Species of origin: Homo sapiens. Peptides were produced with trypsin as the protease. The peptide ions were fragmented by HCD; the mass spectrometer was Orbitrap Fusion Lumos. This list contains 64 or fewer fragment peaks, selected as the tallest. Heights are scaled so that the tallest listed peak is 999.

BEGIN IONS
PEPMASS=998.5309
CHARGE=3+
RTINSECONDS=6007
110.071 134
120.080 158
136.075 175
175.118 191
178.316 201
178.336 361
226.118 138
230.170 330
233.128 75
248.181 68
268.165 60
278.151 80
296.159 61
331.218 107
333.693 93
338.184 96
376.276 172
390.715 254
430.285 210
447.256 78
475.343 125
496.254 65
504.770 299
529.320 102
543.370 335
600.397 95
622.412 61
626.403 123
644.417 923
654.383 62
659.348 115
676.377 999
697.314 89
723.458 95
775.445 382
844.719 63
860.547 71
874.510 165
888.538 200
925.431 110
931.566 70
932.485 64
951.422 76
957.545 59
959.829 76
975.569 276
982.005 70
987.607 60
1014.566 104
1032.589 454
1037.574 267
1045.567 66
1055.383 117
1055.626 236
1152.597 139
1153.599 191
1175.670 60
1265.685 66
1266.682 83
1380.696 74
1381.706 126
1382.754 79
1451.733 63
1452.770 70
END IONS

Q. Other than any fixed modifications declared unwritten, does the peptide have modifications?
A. Yes. To be listed: a TMT 6/10/11-plex tag on the N-terminus.

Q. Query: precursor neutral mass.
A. From (m/z − 1.00728) × 3 we get 2992.571 Da.

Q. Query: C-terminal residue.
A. The residue is arginine (R).

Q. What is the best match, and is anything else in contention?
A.
- (tmt)-TVLTPFSGPPTSQADLDYVVPQIYR (prob. 99%)

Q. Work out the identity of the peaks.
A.
120.080: imm F
136.075: imm Y
175.118: y1
226.118: int. PQ
230.170: whole tag
278.151: int. PPT-H2O
296.159: int. PPT
331.218: b1
338.184: y2
430.285: b2
543.370: b3
626.403: b4-H2O
644.417: b4
659.348: y5-NH3
676.377: y5
723.458: b5-H2O
775.445: y6
860.547: a6
874.510: y7
888.538: b6
975.569: b7
1014.566: b8-H2O
1032.589: b8
1037.574: y8
1152.597: y9
1153.599: y9 13C
1265.685: y10
1266.682: y10 13C
1380.696: y11
1451.733: y12

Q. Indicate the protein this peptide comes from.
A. GPI ethanolamine phosphate transferase 3, catalytic subunit (PIGO, Q8TEQ8), residues 778 to 802.

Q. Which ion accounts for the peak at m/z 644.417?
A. m/z 644.417 = b4; the first 4 residues (TVLT), charge 1+.

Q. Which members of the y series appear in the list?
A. y1, y2, y5, y6, y7, y8, y9, y10, y11 and y12.

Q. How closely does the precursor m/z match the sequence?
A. The deviation from the calculated m/z of 998.5322 is -1.3 ppm.